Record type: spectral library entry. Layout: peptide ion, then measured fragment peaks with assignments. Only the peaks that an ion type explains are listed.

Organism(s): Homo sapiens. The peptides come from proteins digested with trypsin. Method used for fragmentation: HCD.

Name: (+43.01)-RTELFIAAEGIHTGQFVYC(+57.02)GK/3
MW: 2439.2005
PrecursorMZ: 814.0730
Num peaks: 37
147.113 12 y1
204.134 31 y2
364.164 53 y3
437.744 13 b7^2
527.227 50 y4
589.772 21 y10-18^2
598.778 52 y10^2
626.297 13 y5
683.828 18 y12^2
690.358 22 b5
691.364 39 b12^2
741.888 25 b13^2
761.885 12 b14-17^2
803.438 31 b6
808.072 39 p-18^3
808.399 100 p-17^3
825.920 10 b15-17^2
834.424 20 b15^2
834.931 28 b15^2 13C
874.479 22 b7
899.448 12 b16-17^2
907.961 30 b16^2
945.513 19 b8
948.988 16 b17-17^2
949.498 25 b17-17^2 13C
957.496 31 b17^2
958.453 55 y8
1039.028 12 b18^2
1057.524 12 b9-17
1059.495 51 y9
1074.559 25 b9
1114.540 13 b10-17
1131.577 36 b10
1196.553 36 y10
1216.672 22 a11
1227.636 14 b11-17
1244.663 52 b11
Certainty: 99%

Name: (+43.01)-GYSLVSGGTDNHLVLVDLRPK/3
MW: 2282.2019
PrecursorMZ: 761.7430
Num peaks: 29
173.128 7 internal-SL-28
201.123 8 internal-SL
244.166 6 y2
264.097 23 b2
323.135 7 a3
333.119 94 b3-18
351.129 31 b3
412.256 9 y7-17^2
446.203 54 b4-18
464.213 22 b4
513.351 59 y4
563.284 10 b5
628.380 17 y5
727.449 12 y6
788.939 13 y14^2
817.455 35 y15^2
840.530 26 y7
851.968 8 y16-18^2
852.460 13 y16-17^2
860.970 100 y16^2
901.508 8 y17-18^2
901.999 11 y17-17^2
910.505 59 y17^2
939.600 27 y8
967.040 10 y18^2
967.547 16 y18^2 13C
1010.567 7 y19^2
1011.065 10 y19^2 13C
1052.683 16 y9
Certainty: 99%

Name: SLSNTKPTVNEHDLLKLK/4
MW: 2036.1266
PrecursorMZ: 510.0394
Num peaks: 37
110.072 7 H immonium
129.102 37 y1-18
130.086 5 y1-17
147.113 9 y1
173.129 100 a2
181.097 3 internal-PT-18
199.108 2 internal-PT
201.123 16 b2
202.083 11 internal-SN
212.139 5 internal-TK-18
230.150 9 internal-TK
242.186 4 y2-18
260.197 9 y2
303.130 5 internal-SNT
388.292 4 y3
433.777 6 y7^2
469.605 2 y12^3
469.940 2 y12^3 13C
479.261 3 internal-HDLL
501.378 2 y4
541.267 2 internal-PTVNE
555.322 3 y9^2
584.002 3 y15^3
604.852 4 y10^2
613.011 44 y16^3
614.463 4 y5
650.703 3 y17^3
655.379 5 y11^2
694.897 7 y12-18^2
695.401 8 y12-18^2 13C
703.905 40 y12^2
728.397 2 b7
729.489 8 y6
767.951 4 y13^2
818.479 4 y14^2
866.547 6 y7
1109.640 4 y9
Certainty: 99%

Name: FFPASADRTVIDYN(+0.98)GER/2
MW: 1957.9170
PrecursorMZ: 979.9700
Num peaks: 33
102.055 4 E immonium
112.088 5 R-17 immonium
120.081 26 F immonium
136.076 15 Y immonium
141.103 6 internal-PA-28
158.092 9 y1-17
159.076 3 internal-AS
169.097 8 internal-PA
175.119 39 y1
187.072 5 internal-AD
256.129 13 internal-PAS
267.150 10 a2
295.145 4 b2
344.157 6 y3-17
361.183 100 y3
430.207 5 internal-SADR
442.194 3 internal-PASAD
458.201 5 y4-18
459.180 6 y4-17
476.210 13 y4
612.302 17 y10^2
622.252 3 y5-17
639.273 63 y5
754.298 4 y6
824.391 5 y15-17^2
832.897 6 y15^2
867.382 4 y7
970.963 5 p-18^2
971.462 7 p-18^2 13C
1067.500 4 y9
1320.659 37 b12
1598.742 12 b14
1599.744 13 b14 13C
Certainty: 99%